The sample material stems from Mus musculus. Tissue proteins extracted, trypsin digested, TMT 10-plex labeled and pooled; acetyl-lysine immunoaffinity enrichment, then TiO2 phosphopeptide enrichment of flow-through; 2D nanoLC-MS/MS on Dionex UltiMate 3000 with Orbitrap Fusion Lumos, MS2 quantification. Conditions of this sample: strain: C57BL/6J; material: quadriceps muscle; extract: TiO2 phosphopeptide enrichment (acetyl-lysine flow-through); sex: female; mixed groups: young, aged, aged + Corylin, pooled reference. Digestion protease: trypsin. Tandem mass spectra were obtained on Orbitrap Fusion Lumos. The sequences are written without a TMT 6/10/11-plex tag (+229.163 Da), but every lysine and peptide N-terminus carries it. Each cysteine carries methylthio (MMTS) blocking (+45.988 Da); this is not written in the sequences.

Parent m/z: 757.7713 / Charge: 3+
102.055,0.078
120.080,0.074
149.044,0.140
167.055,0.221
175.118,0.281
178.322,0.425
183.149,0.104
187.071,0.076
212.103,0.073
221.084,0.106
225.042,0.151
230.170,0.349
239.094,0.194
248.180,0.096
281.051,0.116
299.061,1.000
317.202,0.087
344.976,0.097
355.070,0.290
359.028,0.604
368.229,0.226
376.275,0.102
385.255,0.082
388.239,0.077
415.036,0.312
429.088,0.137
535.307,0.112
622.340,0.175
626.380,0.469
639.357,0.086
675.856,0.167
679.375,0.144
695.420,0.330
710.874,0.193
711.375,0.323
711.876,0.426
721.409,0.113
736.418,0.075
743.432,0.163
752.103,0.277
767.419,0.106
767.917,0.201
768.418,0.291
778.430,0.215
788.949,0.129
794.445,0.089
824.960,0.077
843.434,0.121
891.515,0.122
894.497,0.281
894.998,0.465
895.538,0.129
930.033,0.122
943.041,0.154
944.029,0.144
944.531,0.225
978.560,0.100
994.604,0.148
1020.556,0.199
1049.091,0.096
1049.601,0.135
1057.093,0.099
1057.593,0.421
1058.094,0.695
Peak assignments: 175.118 [y1] | 385.255 [y3] | 695.420 [y6] | 895.538 [y8] | 994.604 [y9] | 626.380 [y11^2+] | 317.202 [b1] | 388.239 [b2] | 535.307 [b3] | 622.340 [b4] | 721.409 [b5] | 778.430 [b6] | 891.515 [b7] | 1020.556 [b8] | 639.357 [b10^2+] | 788.949 [b13^2+] | 894.497 [b15^2+] | 944.029 [b16^2+] | 1049.091 [b18^2+] | 368.229 [y3-NH3] | 752.103 [p-NH3^3+] | 102.055 [E immonium] | 120.080 [F immonium] | 230.170 [cleaved tag] | 894.998 [b15^2+ M+1] | 944.531 [b16^2+ M+1] | 1049.601 [b18^2+ M+1]
Hits:
  SAFSVGLETRVTVPNVPIR, probability 99%
Modified residues: only the fixed ones; Elemental formula: C99[13C]4H172N27[15N]O29; Precursor mass error: -1.3 ppm; Bond coverage: 14 of 18; Observed mass: 2270.292 Da